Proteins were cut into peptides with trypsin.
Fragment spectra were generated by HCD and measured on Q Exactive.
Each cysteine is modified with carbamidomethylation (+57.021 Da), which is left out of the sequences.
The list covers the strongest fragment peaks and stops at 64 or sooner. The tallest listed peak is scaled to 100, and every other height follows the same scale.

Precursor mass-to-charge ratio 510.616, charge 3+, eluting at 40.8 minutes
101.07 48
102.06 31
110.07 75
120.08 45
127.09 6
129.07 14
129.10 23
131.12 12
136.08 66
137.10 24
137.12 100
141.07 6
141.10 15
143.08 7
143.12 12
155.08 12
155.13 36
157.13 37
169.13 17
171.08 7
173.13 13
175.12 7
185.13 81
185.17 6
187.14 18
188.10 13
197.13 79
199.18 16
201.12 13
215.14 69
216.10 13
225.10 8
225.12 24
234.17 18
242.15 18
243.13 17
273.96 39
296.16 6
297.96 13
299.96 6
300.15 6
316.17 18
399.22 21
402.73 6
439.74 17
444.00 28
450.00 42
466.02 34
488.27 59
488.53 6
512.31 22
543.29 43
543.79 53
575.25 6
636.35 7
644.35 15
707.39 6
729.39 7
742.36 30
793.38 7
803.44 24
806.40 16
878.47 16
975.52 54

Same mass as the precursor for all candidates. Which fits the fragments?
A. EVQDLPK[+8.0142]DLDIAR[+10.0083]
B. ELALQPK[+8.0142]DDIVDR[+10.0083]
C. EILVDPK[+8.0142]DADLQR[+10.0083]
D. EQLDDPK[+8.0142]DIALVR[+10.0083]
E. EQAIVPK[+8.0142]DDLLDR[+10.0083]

B (ELALQPK[+8.0142]DDIVDR[+10.0083]).

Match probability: 99%
Annotated peaks: 101.07 = Imm-Q, 102.06 = a(1), 185.13 = y(1), 215.14 = a(2), 225.12 = b(2)-H2O, 243.13 = b(2), 296.16 = b(3)-H2O, 300.15 = y(2), 399.22 = y(3), 439.74 = y(7)²⁺, 488.27 = y(8)²⁺, 512.31 = y(4), 543.29 = y(9)-H2O²⁺, 543.79 = y(9)-NH3²⁺, 644.35 = y(11)²⁺, 742.36 = y(6), 878.47 = y(7), 975.52 = y(8)